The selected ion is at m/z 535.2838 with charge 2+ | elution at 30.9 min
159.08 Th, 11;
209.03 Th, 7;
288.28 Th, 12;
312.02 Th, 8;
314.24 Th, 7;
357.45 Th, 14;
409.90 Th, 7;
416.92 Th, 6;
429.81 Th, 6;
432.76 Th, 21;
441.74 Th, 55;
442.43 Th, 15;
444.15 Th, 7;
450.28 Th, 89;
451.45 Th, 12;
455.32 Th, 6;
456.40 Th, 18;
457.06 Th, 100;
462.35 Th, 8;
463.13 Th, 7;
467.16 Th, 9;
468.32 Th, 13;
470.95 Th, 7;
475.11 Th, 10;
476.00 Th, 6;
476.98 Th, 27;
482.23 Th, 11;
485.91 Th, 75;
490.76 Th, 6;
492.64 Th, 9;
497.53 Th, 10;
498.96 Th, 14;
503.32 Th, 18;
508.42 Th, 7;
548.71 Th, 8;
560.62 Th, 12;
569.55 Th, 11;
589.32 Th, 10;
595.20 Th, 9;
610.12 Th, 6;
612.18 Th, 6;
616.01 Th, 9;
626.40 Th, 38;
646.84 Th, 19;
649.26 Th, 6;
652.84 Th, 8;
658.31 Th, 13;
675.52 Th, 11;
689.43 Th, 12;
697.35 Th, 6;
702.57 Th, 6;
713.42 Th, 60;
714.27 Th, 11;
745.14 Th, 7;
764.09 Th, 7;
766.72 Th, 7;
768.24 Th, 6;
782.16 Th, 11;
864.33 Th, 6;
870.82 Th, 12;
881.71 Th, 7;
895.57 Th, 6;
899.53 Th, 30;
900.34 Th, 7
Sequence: VAWSGSH(+57.02)IR - 0.90
Modified residues: carbamidomethylation on H7
Chemical formula: C47H72N16O13
Monoisotopic mass: 1068.5465 Da
Precursor mass error: +6.1 ppm
Share of listed intensity explained: 37%
Cleavages seen: 7 of 8
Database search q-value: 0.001
From protein: Ryanodine receptor 2 (Ryr2, E9Q401)
Observed mass: 1068.553 Da
Order taken from the database: G5-S6
Marked peaks:
159.08 Th, 11 imm W;
209.03 Th, 7 ?;
288.28 Th, 12 y_2;
312.02 Th, 8 ?;
314.24 Th, 7 ?;
357.45 Th, 14 y_6 2+ or b_3;
409.90 Th, 7 ?;
416.92 Th, 6 ?;
429.81 Th, 6 ?;
432.76 Th, 21 ?;
441.74 Th, 55 ?;
442.43 Th, 15 ?;
444.15 Th, 7 b_4;
450.28 Th, 89 y_7 2+;
451.45 Th, 12 ?;
455.32 Th, 6 ?;
456.40 Th, 18 ?;
457.06 Th, 100 ?;
462.35 Th, 8 ?;
463.13 Th, 7 ?;
467.16 Th, 9 ?;
468.32 Th, 13 ?;
470.95 Th, 7 ?;
475.11 Th, 10 ?;
476.00 Th, 6 ?;
476.98 Th, 27 ?;
482.23 Th, 11 y_3;
485.91 Th, 75 y_8 2+;
490.76 Th, 6 ?;
492.64 Th, 9 ?;
497.53 Th, 10 ?;
498.96 Th, 14 ?;
503.32 Th, 18 ?;
508.42 Th, 7 ?;
548.71 Th, 8 ?;
560.62 Th, 12 ?;
569.55 Th, 11 ?;
589.32 Th, 10 ?;
595.20 Th, 9 ?;
610.12 Th, 6 ?;
612.18 Th, 6 ?;
616.01 Th, 9 ?;
626.40 Th, 38 y_5;
646.84 Th, 19 ?;
649.26 Th, 6 ?;
652.84 Th, 8 ?;
658.31 Th, 13 ?;
675.52 Th, 11 ?;
689.43 Th, 12 ?;
697.35 Th, 6 ?;
702.57 Th, 6 ?;
713.42 Th, 60 y_6;
714.27 Th, 11 y_6 isotope;
745.14 Th, 7 ?;
764.09 Th, 7 ?;
766.72 Th, 7 ?;
768.24 Th, 6 ?;
782.16 Th, 11 ?;
864.33 Th, 6 ?;
870.82 Th, 12 ?;
881.71 Th, 7 ?;
895.57 Th, 6 b_8;
899.53 Th, 30 y_7;
900.34 Th, 7 y_7 isotope

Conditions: The sample analysed here came from Mus musculus. Recorded for this sample: material: heart ventricle lysate. enzyme=trypsin. Mass spectrometer LTQ Orbitrap Discovery, fragmentation CID. Fragment m/z values are accurate only to about 0.5.